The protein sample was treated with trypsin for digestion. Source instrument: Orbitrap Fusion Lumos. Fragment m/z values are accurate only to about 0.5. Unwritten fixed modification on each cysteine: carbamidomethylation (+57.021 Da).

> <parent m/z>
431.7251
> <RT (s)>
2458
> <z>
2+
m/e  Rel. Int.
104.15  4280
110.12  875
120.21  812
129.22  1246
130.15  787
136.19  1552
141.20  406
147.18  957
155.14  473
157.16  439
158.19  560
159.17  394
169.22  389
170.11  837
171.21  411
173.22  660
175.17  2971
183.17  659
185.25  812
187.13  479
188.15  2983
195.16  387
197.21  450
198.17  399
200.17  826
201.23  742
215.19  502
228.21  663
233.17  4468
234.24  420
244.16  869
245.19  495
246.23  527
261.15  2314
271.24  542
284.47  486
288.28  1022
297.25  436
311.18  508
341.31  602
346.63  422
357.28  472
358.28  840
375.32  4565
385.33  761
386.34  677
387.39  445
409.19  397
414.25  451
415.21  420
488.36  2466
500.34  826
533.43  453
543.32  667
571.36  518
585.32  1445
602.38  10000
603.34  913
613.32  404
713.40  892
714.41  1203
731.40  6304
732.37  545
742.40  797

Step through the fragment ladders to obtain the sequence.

The precursor, m/z 431.7251 with charge state 2+, has neutral mass 861.436 Da.

y series (read from the C-terminus; start 19.018, water plus a proton):
y1 175.17: +156.15 = R
y2 288.28: +113.11 = L/I
y3 375.32: +87.04 = S
y4 488.36: +113.04 = L/I
y5 602.38: +114.02 = N
y6 731.40: +129.02 = E
From the end of the y ladder to the whole peptide (MH+): 131.04 = M

The peptide MENLSLR is the match, with a theoretical mass of 861.438 Da. Telling L from I takes more than these masses.

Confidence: very high, 99%
Fragment matches: {"157.16": "y1-H2O", "158.19": "y1-NH3", "175.17": "y1", "233.17": "a2", "261.15": "b2", "271.24": "y2-NH3", "288.28": "y2", "358.28": "y3-NH3 or b3-NH3", "375.32": "y3", "488.36": "y4", "585.32": "y5-NH3", "602.38": "y5", "603.34": "y5 isotope", "713.40": "y6-H2O", "714.41": "y6-NH3", "731.40": "y6", "732.37": "y6 isotope"}